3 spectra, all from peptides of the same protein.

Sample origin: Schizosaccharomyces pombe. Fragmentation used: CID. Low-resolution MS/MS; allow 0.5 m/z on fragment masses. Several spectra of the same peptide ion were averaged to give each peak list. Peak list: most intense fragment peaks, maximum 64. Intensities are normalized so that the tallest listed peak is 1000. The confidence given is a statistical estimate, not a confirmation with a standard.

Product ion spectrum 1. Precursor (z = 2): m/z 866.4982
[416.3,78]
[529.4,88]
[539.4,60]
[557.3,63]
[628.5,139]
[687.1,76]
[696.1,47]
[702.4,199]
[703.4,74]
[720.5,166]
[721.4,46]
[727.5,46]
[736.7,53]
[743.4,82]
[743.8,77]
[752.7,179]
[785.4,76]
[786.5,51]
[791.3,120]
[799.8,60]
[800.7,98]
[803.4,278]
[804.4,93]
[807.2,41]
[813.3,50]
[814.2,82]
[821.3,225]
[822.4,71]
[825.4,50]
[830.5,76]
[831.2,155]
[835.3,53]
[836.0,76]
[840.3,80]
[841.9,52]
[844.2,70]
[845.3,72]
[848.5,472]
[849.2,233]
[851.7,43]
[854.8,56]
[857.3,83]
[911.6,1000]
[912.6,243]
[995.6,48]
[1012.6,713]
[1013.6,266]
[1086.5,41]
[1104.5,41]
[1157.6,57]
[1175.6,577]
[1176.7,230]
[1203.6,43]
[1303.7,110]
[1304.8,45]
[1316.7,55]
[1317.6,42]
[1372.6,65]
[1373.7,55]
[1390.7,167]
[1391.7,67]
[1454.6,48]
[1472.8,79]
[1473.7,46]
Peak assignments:
  416.3 y_4+
  529.4 y_5+
  539.4 b_5-H2O+
  557.3 b_5+
  628.5 y_6+
  696.1 y_13++
  702.4 b_6-H2O+
  720.5 b_6+
  721.4 b_6+ isotope
  727.5 y_7+
  743.4 y_14-H2O++
  752.7 y_14++
  803.4 b_7-H2O+
  814.2 y_8+
  821.3 b_7+
  822.4 b_7+ isotope
  857.3 prec-H2O++
  911.6 y_9+
  912.6 y_9+ isotope
  995.6 y_10-NH3+
  1012.6 y_10+
  1013.6 y_10+ isotope
  1086.5 b_10-H2O+
  1104.5 b_10+
  1157.6 y_11-H2O+
  1175.6 y_11+
  1176.7 y_11+ isotope
  1203.6 b_11+
  1303.7 y_12+
  1304.8 y_12+ isotope
  1316.7 b_12+
  1317.6 b_12+ isotope
  1372.6 y_13-H2O+
  1390.7 y_13+
  1391.7 y_13+ isotope
  1454.6 b_14-H2O+
  1472.8 b_14+
  1473.7 b_14+ isotope
Candidates:
1) EVLSQYTPSVVIGVLK (0.99)

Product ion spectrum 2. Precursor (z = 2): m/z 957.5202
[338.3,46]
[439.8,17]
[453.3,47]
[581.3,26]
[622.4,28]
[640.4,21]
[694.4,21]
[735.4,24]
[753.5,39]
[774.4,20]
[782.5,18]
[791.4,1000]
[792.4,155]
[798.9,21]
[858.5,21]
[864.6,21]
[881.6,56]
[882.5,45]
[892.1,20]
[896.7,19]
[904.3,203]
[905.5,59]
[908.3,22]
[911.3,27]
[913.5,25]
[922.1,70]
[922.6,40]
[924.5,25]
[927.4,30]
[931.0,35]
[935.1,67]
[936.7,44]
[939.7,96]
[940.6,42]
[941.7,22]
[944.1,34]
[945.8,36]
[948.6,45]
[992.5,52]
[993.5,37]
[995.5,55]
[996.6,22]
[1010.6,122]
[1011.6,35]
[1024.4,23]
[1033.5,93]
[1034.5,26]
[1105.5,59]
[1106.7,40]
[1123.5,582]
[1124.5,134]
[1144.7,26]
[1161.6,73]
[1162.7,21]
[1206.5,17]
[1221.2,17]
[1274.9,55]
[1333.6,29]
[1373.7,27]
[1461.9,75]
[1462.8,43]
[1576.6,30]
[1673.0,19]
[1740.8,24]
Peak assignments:
  338.3 y_2+
  453.3 y_3+
  581.3 y_4+
  622.4 b_6-H2O+
  640.4 b_6+
  694.4 y_5+
  735.4 b_7-H2O+
  753.5 b_7+
  774.4 y_6-NH3+
  791.4 y_6+
  792.4 y_6+ isotope
  864.6 b_8-NH3+
  881.6 b_8+
  948.6 prec-H2O++
  992.5 b_9-H2O+
  1010.6 b_9+
  1011.6 b_9+ isotope
  1033.5 y_8+
  1034.5 y_8+ isotope
  1123.5 b_10+
  1124.5 b_10+ isotope
  1144.7 y_9-NH3+
  1161.6 y_9+
  1162.7 y_9+ isotope
  1373.7 y_11+
  1461.9 b_13+
  1462.8 b_13+ isotope
Candidates:
1) EVLAQVLQEIPLQDYR (0.99)

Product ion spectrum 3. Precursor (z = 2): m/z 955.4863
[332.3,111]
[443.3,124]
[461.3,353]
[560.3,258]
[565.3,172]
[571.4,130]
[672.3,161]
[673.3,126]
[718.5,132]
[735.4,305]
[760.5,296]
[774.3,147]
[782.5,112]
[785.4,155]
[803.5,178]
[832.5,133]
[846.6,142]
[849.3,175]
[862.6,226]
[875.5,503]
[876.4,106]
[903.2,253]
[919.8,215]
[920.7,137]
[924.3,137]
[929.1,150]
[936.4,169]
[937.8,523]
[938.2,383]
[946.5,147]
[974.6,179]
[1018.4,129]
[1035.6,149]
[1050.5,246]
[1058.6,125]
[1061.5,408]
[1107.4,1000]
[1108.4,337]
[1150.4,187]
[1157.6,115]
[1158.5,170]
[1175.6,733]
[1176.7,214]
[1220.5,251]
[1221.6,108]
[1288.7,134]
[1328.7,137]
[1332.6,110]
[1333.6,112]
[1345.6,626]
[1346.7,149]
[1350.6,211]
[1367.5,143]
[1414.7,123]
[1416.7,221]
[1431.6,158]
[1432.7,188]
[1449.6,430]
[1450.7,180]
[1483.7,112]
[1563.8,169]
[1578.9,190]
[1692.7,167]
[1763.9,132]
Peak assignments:
  332.3 y_3+
  443.3 y_4-H2O+
  461.3 y_4+
  560.3 y_5+
  565.3 b_5+
  718.5 b_7-NH3+
  735.4 b_7+
  760.5 y_7+
  782.5 y_15++
  832.5 b_8-NH3+
  846.6 y_16++
  849.3 b_8+
  875.5 y_8+
  876.4 y_8+ isotope
  936.4 b_9+
  946.5 prec-H2O++
  974.6 y_9+
  1018.4 b_10-NH3+
  1035.6 b_10+
  1061.5 y_10+
  1150.4 b_11+
  1157.6 y_11-H2O+
  1158.5 y_11-NH3+
  1175.6 y_11+
  1176.7 y_11+ isotope
  1220.5 b_12-NH3+
  1221.6 b_12-NH3+ isotope
  1288.7 y_12+
  1328.7 y_13-NH3+
  1332.6 b_13-H2O+
  1333.6 b_13-NH3+
  1345.6 y_13+
  1346.7 y_13+ isotope
  1350.6 b_13+
  1416.7 y_14+
  1431.6 b_14-H2O+
  1432.7 b_14-NH3+
  1449.6 b_14+
  1450.7 b_14+ isotope
  1563.8 y_15+
  1578.9 b_15+
  1692.7 b_16+
  1763.9 b_17+
Candidates:
1) AFQFAGLNSVDSLVENAK (0.99)

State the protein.
Rho-GTPase-activating protein 8 (rga8, Q09697).

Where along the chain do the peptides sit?
EVLAQVLQEIPLQDYR (208-223), AFQFAGLNSVDSLVENAK (291-308), EVLSQYTPSVVIGVLK (520-535).

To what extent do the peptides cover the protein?
Sequence coverage: 50/777 residues, 6%.